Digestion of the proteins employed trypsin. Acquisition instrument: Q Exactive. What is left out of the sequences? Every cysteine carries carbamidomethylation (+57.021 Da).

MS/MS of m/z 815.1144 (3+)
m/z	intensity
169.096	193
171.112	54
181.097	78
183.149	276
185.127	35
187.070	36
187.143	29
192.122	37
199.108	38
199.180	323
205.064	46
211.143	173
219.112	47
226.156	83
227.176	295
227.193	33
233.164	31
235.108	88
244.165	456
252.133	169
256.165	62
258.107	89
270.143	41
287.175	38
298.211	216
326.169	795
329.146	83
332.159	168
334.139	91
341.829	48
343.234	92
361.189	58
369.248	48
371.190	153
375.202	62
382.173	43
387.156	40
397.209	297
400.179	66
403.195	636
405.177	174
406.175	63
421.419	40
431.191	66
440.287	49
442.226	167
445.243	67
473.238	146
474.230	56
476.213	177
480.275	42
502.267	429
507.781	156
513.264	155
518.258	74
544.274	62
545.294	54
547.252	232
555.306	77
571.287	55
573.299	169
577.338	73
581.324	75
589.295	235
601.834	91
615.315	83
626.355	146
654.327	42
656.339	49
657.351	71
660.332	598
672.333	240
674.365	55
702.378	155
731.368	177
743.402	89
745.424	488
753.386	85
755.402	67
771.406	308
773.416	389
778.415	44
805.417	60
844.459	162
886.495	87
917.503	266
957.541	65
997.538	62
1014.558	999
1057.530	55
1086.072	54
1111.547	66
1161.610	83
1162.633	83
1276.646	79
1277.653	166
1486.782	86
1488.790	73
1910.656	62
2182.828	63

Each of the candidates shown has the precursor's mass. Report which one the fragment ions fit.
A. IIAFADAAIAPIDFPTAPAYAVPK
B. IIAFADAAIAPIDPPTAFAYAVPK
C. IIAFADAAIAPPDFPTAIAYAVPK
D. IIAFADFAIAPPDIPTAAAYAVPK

Best fit: A
The counts of b and y ions that match are 17 for A, 13 for B, 10 for C and 7 for D.

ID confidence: 98%
Fragment ions: 199.18 = a2+; 226.16 = y2-H2O+; 227.18 = b2+; 244.17 = y2+; 252.13 = int PTA-H2O; 256.17 = int AAI; 258.11 = int ADA; 270.14 = int PTA; 298.21 = b3+; 326.17 = int PID; 329.15 = int ADAA; 332.16 = int PAY; 334.14 = int FAD; 343.23 = y3+; 371.19 = int DAAI; 397.21 = int APID; 403.20 = int APAY; 405.18 = int AFAD; 473.24 = int PIDF; 502.27 = int PAYAV; 507.78 = y10++; 577.34 = y5+; 581.32 = y11++; 702.38 = b7+; 745.42 = y7+; 755.40 = b8-H2O+; 773.42 = b8+; 886.50 = b9+; 917.50 = y9+; 957.54 = b10+; 997.54 = y10-NH3+; 1014.56 = y10+; 1161.61 = y11+; 1276.65 = y12+; 1486.78 = y14+